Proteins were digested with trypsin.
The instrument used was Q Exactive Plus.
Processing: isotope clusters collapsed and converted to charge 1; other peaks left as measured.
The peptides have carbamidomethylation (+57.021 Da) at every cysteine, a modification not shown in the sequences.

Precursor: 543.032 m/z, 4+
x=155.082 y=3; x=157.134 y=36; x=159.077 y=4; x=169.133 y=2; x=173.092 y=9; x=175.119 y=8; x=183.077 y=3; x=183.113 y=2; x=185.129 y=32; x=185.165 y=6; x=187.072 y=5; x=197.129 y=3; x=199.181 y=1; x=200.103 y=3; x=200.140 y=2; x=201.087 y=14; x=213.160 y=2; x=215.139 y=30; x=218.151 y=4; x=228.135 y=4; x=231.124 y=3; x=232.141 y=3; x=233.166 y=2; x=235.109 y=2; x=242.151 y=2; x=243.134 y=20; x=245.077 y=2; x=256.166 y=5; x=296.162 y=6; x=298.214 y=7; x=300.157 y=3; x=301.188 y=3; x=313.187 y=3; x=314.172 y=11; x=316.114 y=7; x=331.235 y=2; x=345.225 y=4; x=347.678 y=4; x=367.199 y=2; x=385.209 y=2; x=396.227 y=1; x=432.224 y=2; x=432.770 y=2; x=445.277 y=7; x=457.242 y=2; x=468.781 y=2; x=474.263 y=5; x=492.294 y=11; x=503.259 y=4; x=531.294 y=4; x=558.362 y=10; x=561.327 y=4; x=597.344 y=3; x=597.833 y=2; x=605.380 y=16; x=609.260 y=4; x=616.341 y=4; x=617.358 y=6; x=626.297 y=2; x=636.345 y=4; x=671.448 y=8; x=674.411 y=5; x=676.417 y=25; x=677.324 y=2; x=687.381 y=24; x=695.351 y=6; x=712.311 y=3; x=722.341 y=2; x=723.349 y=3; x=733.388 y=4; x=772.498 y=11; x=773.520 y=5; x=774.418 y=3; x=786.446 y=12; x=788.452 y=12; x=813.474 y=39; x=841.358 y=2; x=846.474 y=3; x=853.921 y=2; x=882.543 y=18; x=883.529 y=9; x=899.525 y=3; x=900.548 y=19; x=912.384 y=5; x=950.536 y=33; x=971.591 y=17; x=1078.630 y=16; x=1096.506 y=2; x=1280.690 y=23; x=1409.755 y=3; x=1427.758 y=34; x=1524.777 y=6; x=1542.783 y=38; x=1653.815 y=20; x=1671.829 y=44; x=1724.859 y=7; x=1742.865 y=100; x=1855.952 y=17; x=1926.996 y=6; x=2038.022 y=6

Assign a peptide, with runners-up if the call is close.
IEALAEDFSDKHHALFLGR (secure, 99%)

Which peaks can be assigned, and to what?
{"157.134": "AL-CO internal", "173.092": "EA-CO internal", "175.119": "y1", "183.077": "EA-H2O internal", "185.129": "AL internal", "201.087": "EA internal", "215.139": "a2", "232.141": "y2", "235.109": "FS internal", "243.134": "b2", "245.077": "ED internal", "256.166": "ALA internal", "296.162": "b3-H2O", "314.172": "b3", "316.114": "AED internal", "345.225": "y3", "385.209": "EALA internal", "492.294": "y4", "605.380": "y5", "676.417": "y6", "813.474": "y7", "950.536": "y8", "1078.630": "y9", "1280.690": "y11", "1409.755": "y12-H2O", "1427.758": "y12", "1524.777": "y13-H2O", "1542.783": "y13", "1653.815": "y14-H2O", "1671.829": "y14", "1724.859": "y15-H2O", "1742.865": "y15", "1855.952": "y16", "1926.996": "y17", "2038.022": "y18-H2O"}

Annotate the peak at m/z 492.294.
The annotation at m/z 492.294 is y4, which stands for the last 4 residues (FLGR), charge 1+.

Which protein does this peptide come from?
Glutamine--fructose-6-phosphate aminotransferase [isomerizing] (glmS, A0A330GIN1), residues 455 to 473; it is shared, with other genes numbering 1.

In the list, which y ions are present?
y1, y2, y3, y4, y5, y6, y7, y8, y9, y11, y12, y13, y14, y15, y16 and y17.

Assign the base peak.
m/z 1742.865 is labelled y15, which refers to the last 15 residues (AEDFSDKHHALFLGR), charge 1+.